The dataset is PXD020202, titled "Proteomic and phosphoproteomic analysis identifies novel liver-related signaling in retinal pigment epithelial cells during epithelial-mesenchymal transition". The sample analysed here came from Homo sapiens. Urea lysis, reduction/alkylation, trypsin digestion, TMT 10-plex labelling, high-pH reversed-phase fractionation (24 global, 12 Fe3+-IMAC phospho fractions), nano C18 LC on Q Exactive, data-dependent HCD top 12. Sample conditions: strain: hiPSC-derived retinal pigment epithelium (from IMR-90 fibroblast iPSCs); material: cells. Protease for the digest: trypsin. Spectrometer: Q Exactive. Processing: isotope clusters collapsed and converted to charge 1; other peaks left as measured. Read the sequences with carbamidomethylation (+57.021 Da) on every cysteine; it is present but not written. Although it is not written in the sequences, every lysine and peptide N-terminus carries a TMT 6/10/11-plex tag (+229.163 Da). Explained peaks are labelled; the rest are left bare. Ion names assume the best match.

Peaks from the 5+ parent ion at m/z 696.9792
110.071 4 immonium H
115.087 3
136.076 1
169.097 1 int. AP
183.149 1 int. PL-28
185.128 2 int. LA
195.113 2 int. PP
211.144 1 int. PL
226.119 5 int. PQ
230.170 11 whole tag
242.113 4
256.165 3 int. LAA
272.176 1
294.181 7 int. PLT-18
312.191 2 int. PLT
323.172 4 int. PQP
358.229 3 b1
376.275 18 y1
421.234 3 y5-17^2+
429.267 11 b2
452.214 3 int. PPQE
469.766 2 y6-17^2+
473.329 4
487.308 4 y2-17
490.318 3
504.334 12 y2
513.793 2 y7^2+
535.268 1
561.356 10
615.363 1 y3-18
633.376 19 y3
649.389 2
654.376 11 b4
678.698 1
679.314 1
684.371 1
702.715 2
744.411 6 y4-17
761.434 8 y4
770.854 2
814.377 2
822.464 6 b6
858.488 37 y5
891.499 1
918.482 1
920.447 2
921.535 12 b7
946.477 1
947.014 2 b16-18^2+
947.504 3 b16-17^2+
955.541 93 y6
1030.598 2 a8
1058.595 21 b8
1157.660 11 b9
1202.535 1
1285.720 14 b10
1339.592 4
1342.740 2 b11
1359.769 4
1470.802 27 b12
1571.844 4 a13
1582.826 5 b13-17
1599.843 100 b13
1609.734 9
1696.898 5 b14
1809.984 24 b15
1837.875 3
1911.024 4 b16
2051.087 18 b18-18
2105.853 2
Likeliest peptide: QAPQPAVHVQGQEPLTASMLAAAPPQEQK, probability 0.99
PTMs: only the fixed ones | Calculated mass: 3479.8601 Da | Precursor mass error: -0.1 ppm | Backbone bonds with an ion: 21 of 28 | Source protein: Polyadenylate-binding protein 4 (PABPC4, Q13310) | Position in protein: 540-568 | Protein's organism: Homo sapiens | Neutral mass: 3479.860 Da | Specificity: one end was not made by the enzyme | Order taken from the database: P3-Q4, P5-A6, A17-A22